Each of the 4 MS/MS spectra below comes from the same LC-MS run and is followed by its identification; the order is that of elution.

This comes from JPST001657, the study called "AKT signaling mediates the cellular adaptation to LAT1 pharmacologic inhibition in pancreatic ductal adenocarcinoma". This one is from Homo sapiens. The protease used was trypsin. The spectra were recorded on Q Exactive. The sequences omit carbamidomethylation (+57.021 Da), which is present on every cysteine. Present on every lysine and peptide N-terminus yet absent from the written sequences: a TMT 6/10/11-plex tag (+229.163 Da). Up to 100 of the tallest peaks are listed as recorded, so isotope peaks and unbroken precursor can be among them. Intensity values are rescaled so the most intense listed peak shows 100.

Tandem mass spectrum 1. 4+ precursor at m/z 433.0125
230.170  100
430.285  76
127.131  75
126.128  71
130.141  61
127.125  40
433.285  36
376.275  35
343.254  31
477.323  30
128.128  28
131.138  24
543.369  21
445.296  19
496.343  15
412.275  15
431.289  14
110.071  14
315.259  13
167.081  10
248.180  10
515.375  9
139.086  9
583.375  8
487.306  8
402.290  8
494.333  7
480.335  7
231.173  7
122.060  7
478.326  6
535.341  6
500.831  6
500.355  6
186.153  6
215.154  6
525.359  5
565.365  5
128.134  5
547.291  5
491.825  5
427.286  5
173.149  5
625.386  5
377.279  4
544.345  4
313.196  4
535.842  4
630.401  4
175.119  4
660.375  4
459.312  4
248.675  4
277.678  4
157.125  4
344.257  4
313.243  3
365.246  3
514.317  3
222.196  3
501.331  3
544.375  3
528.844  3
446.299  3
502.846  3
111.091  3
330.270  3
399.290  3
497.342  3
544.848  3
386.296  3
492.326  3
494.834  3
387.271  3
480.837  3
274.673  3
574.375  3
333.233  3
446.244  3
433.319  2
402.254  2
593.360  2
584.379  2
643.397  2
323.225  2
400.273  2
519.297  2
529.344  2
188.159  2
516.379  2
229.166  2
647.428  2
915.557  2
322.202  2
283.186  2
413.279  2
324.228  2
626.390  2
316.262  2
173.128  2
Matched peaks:
y1	376.275
y2	477.323
y3	574.375
b1	343.254
b2	430.285
b3	543.369
b4	630.401
b5²⁺	494.333
y2-H2O	459.312
y4-H3PO4	643.397
y4-H3PO4²⁺	322.202
y5-H3PO4²⁺	500.831
y6-H3PO4²⁺	544.345
b2-H2O	412.275
b3-H2O	525.359
b6-H3PO4²⁺	528.844
a1	315.259
a2	402.290
a3	515.375
internal SK-H2O	427.286
internal SK	445.296
intact tag	230.170
reporter ion	126.128
reporter ion	127.125
reporter ion	127.131
reporter ion	128.128
reporter ion	128.134
reporter ion	130.141
reporter ion	131.138
intact tag isotope	231.173
a1 isotope	316.262
b1 isotope	344.257
y1 isotope	377.279
b2-H2O isotope	413.279
b2 isotope	431.289
internal SK isotope	446.299
y2 isotope	478.326
b5²⁺ isotope	494.834
y5-H3PO4²⁺ isotope	501.331
a3 isotope	516.379
b6-H3PO4²⁺ isotope	529.344
b3 isotope	544.375
y6-H3PO4²⁺ isotope	544.848
Likeliest peptide: ISLSKS(ph)PTK with an M+1 precursor
Posterior probability: 98%
Species: Homo sapiens; Order not fixed by the main ion series: none

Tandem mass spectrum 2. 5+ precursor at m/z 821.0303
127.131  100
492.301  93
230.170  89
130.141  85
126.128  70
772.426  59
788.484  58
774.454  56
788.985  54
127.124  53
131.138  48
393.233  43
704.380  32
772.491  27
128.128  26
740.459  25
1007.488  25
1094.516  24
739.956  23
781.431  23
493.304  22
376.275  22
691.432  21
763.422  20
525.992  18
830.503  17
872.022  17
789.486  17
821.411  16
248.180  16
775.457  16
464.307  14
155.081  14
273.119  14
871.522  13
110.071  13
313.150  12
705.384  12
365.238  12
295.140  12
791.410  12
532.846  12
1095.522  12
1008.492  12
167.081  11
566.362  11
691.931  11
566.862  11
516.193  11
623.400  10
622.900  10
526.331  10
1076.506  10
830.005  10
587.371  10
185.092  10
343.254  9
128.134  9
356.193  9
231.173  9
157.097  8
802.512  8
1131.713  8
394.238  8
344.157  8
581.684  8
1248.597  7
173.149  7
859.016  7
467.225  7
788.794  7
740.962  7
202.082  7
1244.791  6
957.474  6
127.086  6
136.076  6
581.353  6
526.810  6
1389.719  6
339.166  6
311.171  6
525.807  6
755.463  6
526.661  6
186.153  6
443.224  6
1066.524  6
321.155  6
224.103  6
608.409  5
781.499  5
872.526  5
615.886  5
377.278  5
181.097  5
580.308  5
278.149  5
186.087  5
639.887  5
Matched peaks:
y1	376.275
y5	774.454
y6	1131.713
y6²⁺	566.362
y7	1244.791
y7²⁺	622.900
y8²⁺	691.432
y9²⁺	739.956
y10²⁺	788.484
y10³⁺	525.992
b1	393.233
b2	492.301
b4	704.380
y11-H2O²⁺	830.005
b8-H3PO4	1076.506
a1	365.238
a2	464.307
internal SNA	273.119
internal PSQ-H2O	295.140
internal PSQ	313.150
internal SPGP	339.166
internal SNAA	344.157
internal NAAV	356.193
internal QISN	443.224
internal PGPSQ	467.225
internal PGPSQI	580.308
internal HLK	608.409
internal PPHLK	802.512
imm(H)	110.071
imm(Y)	136.076
intact tag	230.170
reporter ion	126.128
reporter ion	127.124
reporter ion	127.131
reporter ion	128.128
reporter ion	128.134
reporter ion	130.141
reporter ion	131.138
intact tag isotope	231.173
y1 isotope	377.278
b1 isotope	394.238
b2 isotope	493.304
y10³⁺ isotope	526.331
y10³⁺ 2nd isotope	526.661
y6²⁺ isotope	566.862
y7²⁺ isotope	623.400
y8²⁺ isotope	691.931
b4 isotope	705.384
y9²⁺ isotope	740.459
y9²⁺ 2nd isotope	740.962
y5 isotope	775.457
y10²⁺ isotope	788.985
y10²⁺ 2nd isotope	789.486
y11-H2O²⁺ isotope	830.503
Likeliest peptide: YVPN(deam)S(ph)TDSPGPSQISNAAVQTTPPHLKPATEK
Posterior probability: 85%
Species: Homo sapiens; Order not fixed by the main ion series: P3-N4, S5-T22, P28-E31

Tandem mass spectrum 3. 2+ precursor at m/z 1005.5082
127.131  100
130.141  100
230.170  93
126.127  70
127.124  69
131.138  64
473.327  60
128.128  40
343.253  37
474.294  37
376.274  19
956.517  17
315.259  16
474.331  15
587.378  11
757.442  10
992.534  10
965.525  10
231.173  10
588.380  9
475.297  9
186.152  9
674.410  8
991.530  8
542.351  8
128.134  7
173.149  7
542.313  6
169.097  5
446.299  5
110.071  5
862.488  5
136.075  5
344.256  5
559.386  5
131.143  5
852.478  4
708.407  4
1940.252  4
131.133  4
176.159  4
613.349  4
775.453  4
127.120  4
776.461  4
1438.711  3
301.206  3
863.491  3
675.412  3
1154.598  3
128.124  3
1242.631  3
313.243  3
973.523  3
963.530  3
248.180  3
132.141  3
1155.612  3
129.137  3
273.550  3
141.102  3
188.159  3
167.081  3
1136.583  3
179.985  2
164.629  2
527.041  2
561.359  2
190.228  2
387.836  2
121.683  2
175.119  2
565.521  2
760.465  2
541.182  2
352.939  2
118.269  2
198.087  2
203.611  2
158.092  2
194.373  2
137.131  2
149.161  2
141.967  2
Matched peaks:
y1	376.274
y2	473.327
b1	343.253
b2	474.294
b3	587.378
b4	674.410
b5	775.453
b6	862.488
b7	991.530
b8	1154.598
y3-H3PO4	542.351
b5-H2O	757.442
b7-H2O	973.523
b8-H2O	1136.583
b11-H3PO4	1438.711
a1	315.259
a2	446.299
a3	559.386
a7	963.530
imm(Y)	136.075
intact tag	230.170
reporter ion	126.127
reporter ion	127.120
reporter ion	127.124
reporter ion	127.131
reporter ion	128.124
reporter ion	128.128
reporter ion	128.134
reporter ion	129.137
reporter ion	130.141
reporter ion	131.133
reporter ion	131.138
reporter ion	131.143
reporter ion isotope	132.141
intact tag isotope	231.173
b1 isotope	344.256
y2 isotope	474.331
b2 isotope	475.297
b3 isotope	588.380
b4 isotope	675.412
b5 isotope	776.461
b6 isotope	863.491
b7 isotope	992.534
Likeliest peptide: LMLSTSEYSQS(ph)PK with an M+1 precursor
Posterior probability: 90%
Alternatives: LMLSTSEYS(ph)QSPK with an M+1 precursor, probability 5%
Species: Homo sapiens; Order not fixed by the main ion series: S9-S11

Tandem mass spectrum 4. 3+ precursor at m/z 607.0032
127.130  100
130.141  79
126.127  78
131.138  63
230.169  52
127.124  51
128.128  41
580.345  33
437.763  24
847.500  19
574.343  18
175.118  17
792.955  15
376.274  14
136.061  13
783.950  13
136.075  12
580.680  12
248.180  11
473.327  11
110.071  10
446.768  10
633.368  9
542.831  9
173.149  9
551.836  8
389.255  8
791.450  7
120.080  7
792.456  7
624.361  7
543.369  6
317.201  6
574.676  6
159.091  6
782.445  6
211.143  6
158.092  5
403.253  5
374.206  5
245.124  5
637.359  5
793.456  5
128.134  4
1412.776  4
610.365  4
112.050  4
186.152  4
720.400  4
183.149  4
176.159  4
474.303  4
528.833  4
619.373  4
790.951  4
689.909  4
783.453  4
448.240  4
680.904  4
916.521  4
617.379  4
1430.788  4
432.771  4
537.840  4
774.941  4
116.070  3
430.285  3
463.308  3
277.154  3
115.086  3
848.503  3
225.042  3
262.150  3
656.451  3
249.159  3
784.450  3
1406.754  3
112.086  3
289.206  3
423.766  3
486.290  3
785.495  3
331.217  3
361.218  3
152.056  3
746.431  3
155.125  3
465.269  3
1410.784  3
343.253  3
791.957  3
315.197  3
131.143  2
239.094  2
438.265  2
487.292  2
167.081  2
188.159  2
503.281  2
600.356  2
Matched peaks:
y1	175.118
y2	262.150
y3	361.218
y4	474.303
y5	637.359
y7	847.500
b1	317.201
b2	448.240
b3²⁺	403.253
y1-NH3	158.092
y2-NH3	245.124
y8-H3PO4	916.521
b4-H3PO4²⁺	437.763
b5-H3PO4²⁺	486.290
b6-H3PO4²⁺	542.831
b7-H3PO4²⁺	624.361
b8-H3PO4²⁺	680.904
a1	289.206
precursor-H3PO4³⁺	574.343
internal PLY	374.206
internal PLYL	487.292
imm(R-NH3)	112.086
imm(Y)	136.075
intact tag	230.169
reporter ion	126.127
reporter ion	127.124
reporter ion	127.130
reporter ion	128.128
reporter ion	128.134
reporter ion	130.141
reporter ion	131.138
reporter ion	131.143
b4-H3PO4²⁺ isotope	438.265
precursor-H3PO4³⁺ isotope	574.676
y7 isotope	848.503
Likeliest peptide: SMKS(ph)PLYLVSR
Posterior probability: 99%
Species: Homo sapiens; Order not fixed by the main ion series: P5-L6